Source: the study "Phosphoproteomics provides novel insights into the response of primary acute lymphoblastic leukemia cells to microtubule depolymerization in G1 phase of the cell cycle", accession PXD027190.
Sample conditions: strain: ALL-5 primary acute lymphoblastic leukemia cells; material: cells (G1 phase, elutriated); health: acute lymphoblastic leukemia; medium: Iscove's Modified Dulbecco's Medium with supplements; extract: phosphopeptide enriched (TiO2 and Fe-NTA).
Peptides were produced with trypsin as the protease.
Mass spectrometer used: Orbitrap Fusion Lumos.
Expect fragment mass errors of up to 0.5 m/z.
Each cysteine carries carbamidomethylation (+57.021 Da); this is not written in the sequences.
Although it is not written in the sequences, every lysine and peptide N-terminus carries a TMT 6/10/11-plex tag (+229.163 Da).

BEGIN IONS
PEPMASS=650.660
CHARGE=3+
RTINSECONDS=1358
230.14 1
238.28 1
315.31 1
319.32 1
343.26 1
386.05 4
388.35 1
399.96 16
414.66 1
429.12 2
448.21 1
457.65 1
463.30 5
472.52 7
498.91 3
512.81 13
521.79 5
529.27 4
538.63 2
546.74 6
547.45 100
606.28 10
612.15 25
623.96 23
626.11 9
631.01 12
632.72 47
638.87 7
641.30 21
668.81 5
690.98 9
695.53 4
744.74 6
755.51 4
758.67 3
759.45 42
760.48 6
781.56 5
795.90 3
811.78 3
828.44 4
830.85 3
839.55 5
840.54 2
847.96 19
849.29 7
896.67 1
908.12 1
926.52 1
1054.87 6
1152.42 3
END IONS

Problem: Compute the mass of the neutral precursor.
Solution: Computed: 1948.958 Da. Method: (m/z − 1.00728) × 3.

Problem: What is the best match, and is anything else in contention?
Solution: LEGIRPES[+79.9663]PAQGSGSR (confidence 0.99)

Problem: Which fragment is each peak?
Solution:
b5 2+: 399.96
y5: 463.30
b2: 472.52
b7 2+: 512.81
b3: 529.27
b8-H3PO4 2+: 547.45
y12-H3PO4 2+: 606.28
y14-H3PO4 2+: 690.98
b11-H3PO4 2+: 695.53
b11 2+: 744.74
y15-H3PO4 2+: 755.51
y8: 759.45
y8 iso1: 760.48
b5-NH3: 781.56
y9-H3PO4: 828.44
b15-H3PO4 2+: 839.55
y9: 926.52
y11: 1152.42